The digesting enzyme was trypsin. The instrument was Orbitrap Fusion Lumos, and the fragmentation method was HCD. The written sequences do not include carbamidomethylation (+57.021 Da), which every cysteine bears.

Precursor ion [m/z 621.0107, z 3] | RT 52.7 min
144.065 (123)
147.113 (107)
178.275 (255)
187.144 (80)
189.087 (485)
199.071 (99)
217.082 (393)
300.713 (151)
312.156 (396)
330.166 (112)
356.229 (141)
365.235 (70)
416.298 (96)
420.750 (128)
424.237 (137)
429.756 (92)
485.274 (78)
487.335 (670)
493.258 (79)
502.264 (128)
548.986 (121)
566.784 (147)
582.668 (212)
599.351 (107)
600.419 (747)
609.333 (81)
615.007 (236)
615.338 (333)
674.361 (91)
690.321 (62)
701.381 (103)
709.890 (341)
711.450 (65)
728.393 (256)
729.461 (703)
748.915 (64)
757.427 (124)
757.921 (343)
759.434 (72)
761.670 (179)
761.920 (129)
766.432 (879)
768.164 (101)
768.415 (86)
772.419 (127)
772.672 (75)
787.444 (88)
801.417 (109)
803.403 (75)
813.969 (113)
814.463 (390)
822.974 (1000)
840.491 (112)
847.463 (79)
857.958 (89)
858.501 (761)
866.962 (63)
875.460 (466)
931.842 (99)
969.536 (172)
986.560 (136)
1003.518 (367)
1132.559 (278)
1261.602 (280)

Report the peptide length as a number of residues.
Number of residues: 15.

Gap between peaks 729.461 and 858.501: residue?
gap=129.040; residue=glutamate (E); residue mass=129.043

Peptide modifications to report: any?
No, none to report.

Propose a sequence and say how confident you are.
#1 DTLLREFQEEIARLK, probability 99%

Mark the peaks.
y13++: 822.974
y12++: 766.432
y7: 858.501
y5: 600.419
y6: 729.461
y4: 487.335
a2: 189.087
b7: 875.460
b3-H2O: 312.156
b2: 217.082
y13-NH3++: 814.463
b8: 1003.518
y12-NH3++: 757.921
y11++: 709.890
p-NH3+++: 615.338
b10: 1261.602
b9: 1132.559
b6: 728.393
p-H2O+++: 615.007
y14+++: 582.668
y8-NH3: 969.536
y5++: 300.713
b9++: 566.784
y6-H2O++: 356.229
y8: 986.560
b8++: 502.264
y7-H2O++: 420.750
y12-H2O++: 757.427
y13+++: 548.986
y13-H2O++: 813.969
b3: 330.166
y7-H2O: 840.491
b13++: 801.417
b5: 599.351
y1: 147.113
y11-NH3++: 701.381
b2-H2O: 199.071
y3: 416.298
y7++: 429.756
b14++: 857.958
b8-H2O++: 493.258
a7: 847.463
y8-NH3++: 485.274
y6++: 365.235
y6-H2O: 711.450